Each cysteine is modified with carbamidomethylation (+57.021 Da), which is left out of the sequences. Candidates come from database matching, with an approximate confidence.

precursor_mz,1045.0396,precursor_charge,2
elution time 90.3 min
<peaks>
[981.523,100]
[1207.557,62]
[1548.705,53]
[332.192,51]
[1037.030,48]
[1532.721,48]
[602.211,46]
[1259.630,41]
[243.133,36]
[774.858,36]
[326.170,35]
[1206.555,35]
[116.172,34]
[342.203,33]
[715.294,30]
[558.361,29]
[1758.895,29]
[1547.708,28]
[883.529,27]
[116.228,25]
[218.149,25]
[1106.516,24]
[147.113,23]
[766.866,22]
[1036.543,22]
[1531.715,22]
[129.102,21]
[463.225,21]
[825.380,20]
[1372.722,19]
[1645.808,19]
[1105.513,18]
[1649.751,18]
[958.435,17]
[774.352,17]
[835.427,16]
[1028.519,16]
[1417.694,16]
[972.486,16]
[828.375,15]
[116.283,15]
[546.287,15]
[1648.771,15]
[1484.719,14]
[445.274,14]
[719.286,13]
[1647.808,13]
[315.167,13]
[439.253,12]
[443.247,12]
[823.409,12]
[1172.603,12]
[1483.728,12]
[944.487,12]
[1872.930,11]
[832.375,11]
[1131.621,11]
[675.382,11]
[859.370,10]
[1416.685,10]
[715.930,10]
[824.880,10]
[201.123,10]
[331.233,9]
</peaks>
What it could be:
1) MNVRDNEVFTPIDLINAK (0.99)
Calculated mass: 2088.0674 Da; Matched intensity: 30%; Bonds covered: 10 of 17; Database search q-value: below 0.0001; Measured neutral mass: 2088.065 Da; Stretches of unproven order: M1-E7, P11-I12
Matched peaks: y1 = 147.113; y2 = 218.149; y3 = 332.192; y4 = 445.274; y5 = 558.361; y8 = 883.529; b7 = 859.370; b8 = 958.435; b9 = 1105.513; b10 = 1206.555; b12 = 1416.685; b13 = 1531.715; y1-H2O = 129.102; y2-NH3 = 201.123; y3-NH3 = 315.167; int. PID = 326.170; int. IDL = 342.203; int. PIDL = 439.253; b9 isotope = 1106.516; b12 isotope = 1417.694

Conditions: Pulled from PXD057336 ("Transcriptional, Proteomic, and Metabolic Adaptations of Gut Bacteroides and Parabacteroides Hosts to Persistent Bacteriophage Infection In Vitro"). Protein cleavage by trypsin. Acquired on Orbitrap Exploris 480 with HCD.